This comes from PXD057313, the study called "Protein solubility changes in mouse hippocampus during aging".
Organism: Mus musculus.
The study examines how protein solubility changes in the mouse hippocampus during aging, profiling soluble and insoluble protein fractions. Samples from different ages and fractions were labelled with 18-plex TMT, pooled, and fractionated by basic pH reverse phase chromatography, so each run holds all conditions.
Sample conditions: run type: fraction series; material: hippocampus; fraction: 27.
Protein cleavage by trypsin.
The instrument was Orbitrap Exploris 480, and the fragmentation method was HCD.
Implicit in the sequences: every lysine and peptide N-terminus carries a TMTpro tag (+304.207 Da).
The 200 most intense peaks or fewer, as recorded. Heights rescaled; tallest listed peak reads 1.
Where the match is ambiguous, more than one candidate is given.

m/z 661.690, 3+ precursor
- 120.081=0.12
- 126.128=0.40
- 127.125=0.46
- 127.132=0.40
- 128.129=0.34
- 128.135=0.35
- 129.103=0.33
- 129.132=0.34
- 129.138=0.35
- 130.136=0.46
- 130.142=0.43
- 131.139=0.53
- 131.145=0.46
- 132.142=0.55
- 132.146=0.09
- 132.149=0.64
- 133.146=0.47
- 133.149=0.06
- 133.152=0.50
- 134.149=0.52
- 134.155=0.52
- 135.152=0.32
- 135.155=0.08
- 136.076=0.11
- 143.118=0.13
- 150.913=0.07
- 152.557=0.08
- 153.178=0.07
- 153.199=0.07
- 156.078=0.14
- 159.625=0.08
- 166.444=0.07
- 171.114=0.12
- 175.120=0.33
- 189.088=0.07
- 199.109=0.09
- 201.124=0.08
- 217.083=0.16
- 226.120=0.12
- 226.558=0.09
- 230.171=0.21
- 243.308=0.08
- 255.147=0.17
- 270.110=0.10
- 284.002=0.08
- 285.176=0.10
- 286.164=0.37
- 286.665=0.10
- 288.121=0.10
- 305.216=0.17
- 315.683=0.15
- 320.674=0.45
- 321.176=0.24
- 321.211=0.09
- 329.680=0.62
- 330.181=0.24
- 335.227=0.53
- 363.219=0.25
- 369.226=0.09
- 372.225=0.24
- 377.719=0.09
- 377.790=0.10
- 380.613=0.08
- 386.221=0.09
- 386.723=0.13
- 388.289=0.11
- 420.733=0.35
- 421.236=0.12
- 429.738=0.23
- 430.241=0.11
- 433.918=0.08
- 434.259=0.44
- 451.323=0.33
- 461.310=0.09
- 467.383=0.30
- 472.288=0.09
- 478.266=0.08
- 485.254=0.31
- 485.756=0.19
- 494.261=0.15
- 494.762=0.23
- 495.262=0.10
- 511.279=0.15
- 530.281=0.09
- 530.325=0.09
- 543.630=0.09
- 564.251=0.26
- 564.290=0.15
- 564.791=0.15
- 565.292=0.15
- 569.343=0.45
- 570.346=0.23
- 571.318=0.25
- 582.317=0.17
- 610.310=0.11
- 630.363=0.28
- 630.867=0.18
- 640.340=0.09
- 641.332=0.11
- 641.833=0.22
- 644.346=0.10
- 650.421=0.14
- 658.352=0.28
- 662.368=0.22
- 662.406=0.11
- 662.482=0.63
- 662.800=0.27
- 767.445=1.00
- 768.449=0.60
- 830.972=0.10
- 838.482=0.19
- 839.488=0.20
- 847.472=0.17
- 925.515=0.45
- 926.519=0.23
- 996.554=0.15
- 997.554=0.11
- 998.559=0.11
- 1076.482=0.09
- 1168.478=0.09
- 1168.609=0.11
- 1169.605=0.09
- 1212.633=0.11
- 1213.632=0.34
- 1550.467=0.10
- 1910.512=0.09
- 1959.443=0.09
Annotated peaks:
m/z 175.120: y1 +R
m/z 472.288: y4 +SLP
m/z 569.343: y5 +P
m/z 285.176: y5^2+
m/z 767.445: y7 +PT
m/z 838.482: y8 +A
m/z 925.515: y9 +S
m/z 996.554: y10 +A
m/z 1212.633: y12 +SE
m/z 434.259: b1 +E
m/z 571.318: b2 +H
m/z 286.164: b2^2+
m/z 658.352: b3 +S
m/z 329.680: b3^2+
m/z 386.221: b4^2+ +I
m/z 429.738: b5^2+ +S
m/z 494.261: b6^2+ +E
m/z 255.147: y2-NH3
m/z 640.340: b3-H2O
m/z 320.674: b3-H2O^2+
m/z 420.733: b5-H2O^2+
m/z 485.254: b6-H2O^2+
m/z 564.290: b8-H2O^2+
m/z 171.114: int. PT-CO
m/z 189.088: int. SE-CO
m/z 199.109: int. PT
m/z 201.124: int. SI
m/z 217.083: int. SE
m/z 270.110: int. SEA-H2O
m/z 288.121: int. SEA
m/z 305.216: cleaved tag
m/z 126.128: reporter ion
m/z 127.125: reporter ion
m/z 127.132: reporter ion
m/z 128.129: reporter ion
m/z 128.135: reporter ion
m/z 129.132: reporter ion
m/z 129.138: reporter ion
m/z 130.136: reporter ion
m/z 130.142: reporter ion
m/z 131.139: reporter ion
m/z 131.145: reporter ion
m/z 132.142: reporter ion
m/z 132.146: reporter ion
m/z 132.149: reporter ion
m/z 133.146: reporter ion
m/z 133.149: reporter ion
m/z 133.152: reporter ion
m/z 134.149: reporter ion
m/z 134.155: reporter ion
m/z 135.152: reporter ion
m/z 135.155: reporter ion
m/z 286.665: b2^2+ isotope
m/z 321.176: b3-H2O^2+ isotope
m/z 330.181: b3^2+ isotope
m/z 421.236: b5-H2O^2+ isotope
m/z 430.241: b5^2+ isotope
m/z 485.756: b6-H2O^2+ isotope
m/z 564.791: b8-H2O^2+ isotope
m/z 565.292: b8-H2O^2+ 2nd isotope
m/z 570.346: y5 isotope
m/z 768.449: y7 isotope
m/z 839.488: y8 isotope
m/z 926.519: y9 isotope
m/z 997.554: y10 isotope
m/z 998.559: y10 2nd isotope
Proposed sequence: EHSISEASAPTPSLPR - 99%
Theoretical neutral mass: 1982.0394 Da
Matched intensity: 67%
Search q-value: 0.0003
Source protein: Microtubule-associated protein 9 (Map9, Q3TRR0)
Protein positions: 201-216
Order not shown by the fragments: P10-T11, S13-P15